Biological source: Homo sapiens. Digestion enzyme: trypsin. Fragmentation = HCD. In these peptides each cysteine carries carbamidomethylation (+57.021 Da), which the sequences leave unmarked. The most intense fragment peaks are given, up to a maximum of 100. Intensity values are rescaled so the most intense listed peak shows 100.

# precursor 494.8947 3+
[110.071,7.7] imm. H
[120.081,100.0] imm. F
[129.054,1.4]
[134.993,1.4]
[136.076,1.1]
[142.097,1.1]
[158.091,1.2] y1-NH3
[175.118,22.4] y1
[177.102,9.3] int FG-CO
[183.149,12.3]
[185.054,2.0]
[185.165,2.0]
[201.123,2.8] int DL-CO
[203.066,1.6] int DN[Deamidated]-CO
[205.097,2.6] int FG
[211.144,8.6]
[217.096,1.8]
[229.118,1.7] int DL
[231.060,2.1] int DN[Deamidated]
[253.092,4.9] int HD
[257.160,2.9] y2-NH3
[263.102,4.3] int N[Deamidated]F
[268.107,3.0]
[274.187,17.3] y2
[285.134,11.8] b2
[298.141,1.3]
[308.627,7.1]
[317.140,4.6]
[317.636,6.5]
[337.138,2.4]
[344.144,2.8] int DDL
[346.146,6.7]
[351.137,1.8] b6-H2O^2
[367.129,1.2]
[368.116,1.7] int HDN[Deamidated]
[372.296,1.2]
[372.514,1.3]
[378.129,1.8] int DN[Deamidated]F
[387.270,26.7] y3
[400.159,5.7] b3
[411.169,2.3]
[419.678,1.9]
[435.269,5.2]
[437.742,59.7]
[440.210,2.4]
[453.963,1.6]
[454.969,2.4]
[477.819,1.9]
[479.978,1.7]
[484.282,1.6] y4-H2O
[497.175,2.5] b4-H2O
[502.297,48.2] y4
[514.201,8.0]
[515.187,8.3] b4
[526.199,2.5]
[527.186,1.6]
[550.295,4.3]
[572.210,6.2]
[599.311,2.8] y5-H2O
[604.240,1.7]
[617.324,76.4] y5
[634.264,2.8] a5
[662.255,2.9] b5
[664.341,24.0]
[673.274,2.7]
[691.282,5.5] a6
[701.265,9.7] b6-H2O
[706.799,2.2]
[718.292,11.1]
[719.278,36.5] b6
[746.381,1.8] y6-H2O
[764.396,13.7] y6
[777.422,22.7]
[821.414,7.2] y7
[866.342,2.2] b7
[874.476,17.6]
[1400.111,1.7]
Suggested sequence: FHDN[Deamidated]FGFDDLVR (prob. 90%)
Formula: C68H91N17O21 | Theoretical neutral mass: 1481.6575 Da | Protein's organism: Homo sapiens | Neutral mass: 1481.662 Da | Order not fixed by the main ion series: F1-H2